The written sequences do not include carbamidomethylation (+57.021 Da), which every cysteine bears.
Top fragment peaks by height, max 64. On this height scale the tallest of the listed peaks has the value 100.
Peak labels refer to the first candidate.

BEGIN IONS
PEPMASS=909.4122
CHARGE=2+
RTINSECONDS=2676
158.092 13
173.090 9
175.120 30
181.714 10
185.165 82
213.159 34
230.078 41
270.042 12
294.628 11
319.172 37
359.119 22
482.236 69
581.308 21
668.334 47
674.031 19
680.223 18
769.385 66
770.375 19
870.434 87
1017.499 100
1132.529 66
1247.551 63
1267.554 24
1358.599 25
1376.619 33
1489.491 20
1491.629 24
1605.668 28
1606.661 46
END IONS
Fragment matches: 175.120 is y(1) +R, 319.172 is y(3) +GS, 482.236 is y(4) +Y, 581.308 is y(5) +V, 668.334 is y(6) +S, 769.385 is y(7) +T, 870.434 is y(8) +T, 1017.499 is y(9) +F, 1132.529 is y(10) +D, 1247.551 is y(11) +D, 1376.619 is y(12) +E, 1491.629 is y(13) +D, 1605.668 is y(14) +N, 213.159 is b(2) +LV, 158.092 is y(1)-NH3, 1358.599 is y(12)-H2O, 185.165 is a(2), 230.078 is int(ND), 359.119 is int(NDE), 1606.661 is y(14) M+1
Suggested sequence: LVNDEDDFTTSVYGSR - 99%
Mods: none | Formula: C77H116N20O31 | Share of listed intensity explained: 87% | Source protein: Glutamate decarboxylase (MMYC01_207939, A0A175W3E5) | Termini: one end was not made by the enzyme | Stretches of unproven order: L1-V2, G14-S15

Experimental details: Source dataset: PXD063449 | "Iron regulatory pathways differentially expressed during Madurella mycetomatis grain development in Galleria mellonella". Taxonomy: Madurella mycetomatis. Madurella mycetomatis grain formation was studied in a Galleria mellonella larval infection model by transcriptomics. Recorded for this sample: strain: MM55; material: mycelia; treatment: iron limitation; time: 7 days; medium: iron-deplete yeast nitrogen base with glucose and glutamine, pH 6.5; extract: SDS lysate, FASP tryptic digest. Proteolytic enzyme: trypsin. These are HCD spectra acquired on Q Exactive.